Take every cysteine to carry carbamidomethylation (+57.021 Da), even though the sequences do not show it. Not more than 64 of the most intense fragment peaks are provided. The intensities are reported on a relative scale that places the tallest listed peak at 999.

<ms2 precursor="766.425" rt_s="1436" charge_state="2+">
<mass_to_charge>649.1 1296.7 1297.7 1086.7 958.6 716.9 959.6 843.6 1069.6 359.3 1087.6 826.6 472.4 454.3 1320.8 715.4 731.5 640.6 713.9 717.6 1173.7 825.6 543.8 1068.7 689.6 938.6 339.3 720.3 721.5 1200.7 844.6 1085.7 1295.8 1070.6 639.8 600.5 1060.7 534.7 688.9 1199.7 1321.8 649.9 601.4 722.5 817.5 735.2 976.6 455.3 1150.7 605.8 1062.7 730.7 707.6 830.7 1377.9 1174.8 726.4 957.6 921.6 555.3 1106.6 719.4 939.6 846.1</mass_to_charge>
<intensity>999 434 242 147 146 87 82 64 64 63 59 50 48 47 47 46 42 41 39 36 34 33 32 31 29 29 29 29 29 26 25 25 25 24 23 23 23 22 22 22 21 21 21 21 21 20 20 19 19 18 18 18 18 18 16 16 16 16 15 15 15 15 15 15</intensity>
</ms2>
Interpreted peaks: {"649.1": "y11++", "1296.7": "y11+", "1297.7": "y11+ 13C", "1086.7": "y9+", "958.6": "y8+", "716.9": "y12++", "959.6": "y8+ 13C", "843.6": "y7+", "1069.6": "y9-NH3+", "359.3": "y3+", "1087.6": "y9+ 13C", "826.6": "y7-NH3+", "472.4": "y4+", "454.3": "y4-H2O+", "1320.8": "b11+", "1173.7": "b10+", "825.6": "y7-H2O+", "543.8": "y9++", "1068.7": "y9-H2O+", "844.6": "y7+ 13C", "1070.6": "y9-NH3+ 13C", "600.5": "y10++", "1060.7": "b9+", "1199.7": "y10+", "1321.8": "b11+ 13C", "817.5": "b7+", "1174.8": "b10+ 13C"}
Assignment: VK[Label:13C(6)15N(2)]PLQDQNELFGK[Label:13C(6)15N(2)], almost certain
Calculated mass: 1530.8377 Da
Intensity explained: 77%
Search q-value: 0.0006

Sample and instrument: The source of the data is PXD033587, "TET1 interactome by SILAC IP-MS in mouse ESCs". Sample organism: Mus musculus. Experimental condition: material: embryonic stem cells; silac mix: empty vector IP (light) vs Tet1 FLAG IP (heavy). Cleaved with trypsin. Recorded with CID fragmentation (instrument: LTQ Orbitrap Velos). Fragment tolerance: 0.5 m/z.